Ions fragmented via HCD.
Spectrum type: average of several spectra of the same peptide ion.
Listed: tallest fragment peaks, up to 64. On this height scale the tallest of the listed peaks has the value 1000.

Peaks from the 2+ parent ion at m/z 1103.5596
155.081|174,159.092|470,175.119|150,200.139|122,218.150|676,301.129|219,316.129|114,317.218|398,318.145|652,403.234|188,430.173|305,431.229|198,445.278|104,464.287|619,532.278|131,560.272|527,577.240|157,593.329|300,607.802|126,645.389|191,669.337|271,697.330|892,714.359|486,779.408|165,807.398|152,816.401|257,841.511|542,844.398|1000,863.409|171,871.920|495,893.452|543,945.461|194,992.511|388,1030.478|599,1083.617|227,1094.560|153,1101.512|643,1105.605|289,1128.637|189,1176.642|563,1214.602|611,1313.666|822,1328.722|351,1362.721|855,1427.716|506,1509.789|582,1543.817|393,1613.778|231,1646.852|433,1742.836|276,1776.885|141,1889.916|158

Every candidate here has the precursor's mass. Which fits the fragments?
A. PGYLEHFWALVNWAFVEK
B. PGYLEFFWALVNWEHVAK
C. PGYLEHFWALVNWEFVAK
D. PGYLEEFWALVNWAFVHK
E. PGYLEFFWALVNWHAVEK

Candidate C. Counting the matched b and y ions gives 24 for A, 10 for B, 31 for C, 6 for D and 6 for E.

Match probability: 99%
Annotation: 155.081 is b2, 159.092 is imm(W), 200.139 is y2-H2O, 218.150 is y2, 301.129 is int(NW), 316.129 is int(WE), 317.218 is y3, 318.145 is b3, 403.234 is a4, 430.173 is int(NWE), 431.229 is b4, 464.287 is y4, 532.278 is a5, 560.272 is b5, 577.240 is int(NWEF), 593.329 is y5, 607.802 is b10++, 669.337 is a6, 697.330 is b6, 714.359 is b12++, 779.408 is y6, 807.398 is b13++, 816.401 is a7, 844.398 is b7, 863.409 is b14-NH3++, 871.920 is b14++, 893.452 is y7, 945.461 is b15++, 992.511 is y8, 1030.478 is b8, 1094.560 is precursor-H2O++, 1101.512 is b9, 1105.605 is y9, 1176.642 is y10, 1214.602 is b10, 1313.666 is b11, 1362.721 is y11, 1427.716 is b12, 1509.789 is y12, 1613.778 is b13, 1646.852 is y13, 1742.836 is b14, 1889.916 is b15